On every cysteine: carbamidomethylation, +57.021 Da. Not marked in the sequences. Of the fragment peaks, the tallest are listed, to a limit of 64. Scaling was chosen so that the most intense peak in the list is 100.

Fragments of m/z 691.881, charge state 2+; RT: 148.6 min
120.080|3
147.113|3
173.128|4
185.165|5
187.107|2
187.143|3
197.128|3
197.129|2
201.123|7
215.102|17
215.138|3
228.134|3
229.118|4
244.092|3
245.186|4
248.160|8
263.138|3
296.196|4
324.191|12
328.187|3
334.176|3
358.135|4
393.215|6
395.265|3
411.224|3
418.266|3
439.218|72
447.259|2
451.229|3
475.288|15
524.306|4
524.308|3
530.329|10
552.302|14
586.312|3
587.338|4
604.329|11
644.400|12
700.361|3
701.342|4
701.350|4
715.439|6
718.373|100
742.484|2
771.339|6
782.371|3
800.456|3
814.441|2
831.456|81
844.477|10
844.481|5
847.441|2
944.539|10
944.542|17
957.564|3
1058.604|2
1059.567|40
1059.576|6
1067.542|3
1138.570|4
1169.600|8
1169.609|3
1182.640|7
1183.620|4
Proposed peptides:
- [-17.0265]-QIVDLINEGGITK: 0.99
Modified residues: cyclisation to pyroglutamate on the N-terminus
Elemental formula: C61H103N15O21
Calculated mass: 1381.7453 Da
Intensity explained: 73%
Bonds covered: 9 of 12
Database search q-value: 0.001
Species: Schaalia odontolytica
Order taken from the database: Q1-V3, G10-I11
Matched peaks:
y(1) 147.113
int VD-CO 187.107
int IT-CO 187.143
a(2) 197.128
int DL-CO 201.123
int VD 215.102
int IT 215.138
int IN 228.134
int DL 229.118
int NE 244.092
y(2) 248.160
a(3) 296.196
b(3) 324.191
int IVD 328.187
int NEGG 358.135
a(4) 411.224
y(4) 418.266
b(4) 439.218
y(5) 475.288
a(5) 524.308
b(5) 552.302
y(6) 604.329
y(7)-H2O 700.361
y(7)-NH3 701.350
y(7) 718.373
y(8) 831.456
y(9) 944.542
y(10) 1059.567

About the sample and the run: Origin (species): Schaalia odontolytica. Conditions of this sample: material: cell wall; medium: brain heart infusion (BHI) broth; time: 24 h growth; extract: mutanolysin-released cell wall proteins. Proteins were digested with trypsin. The instrument was Orbitrap Fusion.